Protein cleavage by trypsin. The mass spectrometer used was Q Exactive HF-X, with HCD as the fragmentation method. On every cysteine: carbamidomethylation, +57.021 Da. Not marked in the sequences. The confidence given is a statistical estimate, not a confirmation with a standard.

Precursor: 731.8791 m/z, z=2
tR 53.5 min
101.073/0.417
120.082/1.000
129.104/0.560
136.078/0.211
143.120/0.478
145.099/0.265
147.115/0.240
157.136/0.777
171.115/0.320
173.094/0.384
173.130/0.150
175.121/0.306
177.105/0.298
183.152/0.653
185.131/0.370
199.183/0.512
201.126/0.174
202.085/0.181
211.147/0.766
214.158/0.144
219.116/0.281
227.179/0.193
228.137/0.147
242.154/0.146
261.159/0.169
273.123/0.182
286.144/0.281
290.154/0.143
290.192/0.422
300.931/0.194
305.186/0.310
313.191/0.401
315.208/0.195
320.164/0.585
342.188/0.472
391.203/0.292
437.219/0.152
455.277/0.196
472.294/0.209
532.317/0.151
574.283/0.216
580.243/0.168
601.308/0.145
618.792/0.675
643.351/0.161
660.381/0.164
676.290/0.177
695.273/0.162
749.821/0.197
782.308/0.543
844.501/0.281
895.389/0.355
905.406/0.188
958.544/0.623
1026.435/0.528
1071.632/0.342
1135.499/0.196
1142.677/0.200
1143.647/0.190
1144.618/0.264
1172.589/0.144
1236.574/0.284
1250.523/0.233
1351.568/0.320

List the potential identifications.
LIPLMISN[Deamidated]GM[Oxidation]DNK
Reliability: confident
Also possible: nothing close

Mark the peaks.
129.104	y1-H2O+
147.115	y1+
199.183	a2+
227.179	b2+
261.159	y2+
580.243	y5+
618.792	y11++
695.273	y6+
782.308	y7+
895.389	y8+
1026.435	y9+
1236.574	y11+

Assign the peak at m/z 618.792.
The signal at m/z 618.792 corresponds to y11++, namely the last 11 residues (PLMISNGMDNK), charge 2+.

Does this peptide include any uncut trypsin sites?
None.